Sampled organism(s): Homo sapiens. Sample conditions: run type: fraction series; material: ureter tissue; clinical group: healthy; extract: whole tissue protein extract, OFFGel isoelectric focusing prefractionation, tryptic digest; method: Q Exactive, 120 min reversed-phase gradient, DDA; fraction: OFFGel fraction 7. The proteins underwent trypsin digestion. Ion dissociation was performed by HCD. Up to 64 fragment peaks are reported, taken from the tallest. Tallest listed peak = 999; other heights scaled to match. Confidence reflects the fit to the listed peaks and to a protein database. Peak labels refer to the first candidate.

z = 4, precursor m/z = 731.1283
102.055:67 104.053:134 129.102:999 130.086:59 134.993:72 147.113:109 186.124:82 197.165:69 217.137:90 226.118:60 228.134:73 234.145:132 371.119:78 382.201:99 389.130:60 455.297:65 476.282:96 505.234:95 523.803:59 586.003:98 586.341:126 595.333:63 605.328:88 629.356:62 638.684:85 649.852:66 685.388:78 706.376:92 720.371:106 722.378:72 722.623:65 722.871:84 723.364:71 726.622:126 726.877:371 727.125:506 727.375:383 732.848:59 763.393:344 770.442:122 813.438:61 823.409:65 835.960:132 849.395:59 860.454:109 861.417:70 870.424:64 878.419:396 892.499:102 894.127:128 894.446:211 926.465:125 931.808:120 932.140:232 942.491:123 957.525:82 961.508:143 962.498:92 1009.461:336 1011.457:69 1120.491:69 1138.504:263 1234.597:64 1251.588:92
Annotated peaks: y1 at 147.113, y2 at 234.145, y4 at 476.282, y5 at 605.328, y6 at 706.376, y7 at 763.393, y7++ at 382.201, y8 at 878.419, y9 at 1009.461, y9++ at 505.234, y10 at 1138.504, y11 at 1251.588, y16++ at 926.465, y24+++ at 931.808, b4 at 455.297, b6 at 685.388, b7 at 813.438, b8 at 942.491, b11++ at 649.852, b13++ at 770.442, b14++ at 835.960, b15++ at 892.499, b15+++ at 595.333, b18+++ at 720.371, y1-H2O at 129.102, y1-NH3 at 130.086, y10-H2O at 1120.491, parent-H2O++++ at 726.622, parent-NH3++++ at 726.877, internal LN at 228.134, imm(E) at 102.055, imm(M) at 104.053, parent-NH3++++ iso1 at 727.125, parent-NH3++++ iso2 at 727.375, y24+++ iso1 at 932.140
Plausible peptides:
- KLNVTEQEKIDKLMIEMDGTENKSK 0.99
Mods: none | Formula: C123H213N33O44S2 | Monoisotopic mass: 2920.4886 Da | Mass error: -1.5 ppm | Share of listed intensity explained: 72% | Source protein: Alpha-enolase (ENO1, P06733) | Organism: Homo sapiens | Precursor neutral mass: 2920.484 Da | Order not shown by the fragments: L2-V4, T5-E6, I10-D11, K12-L13, N22-K23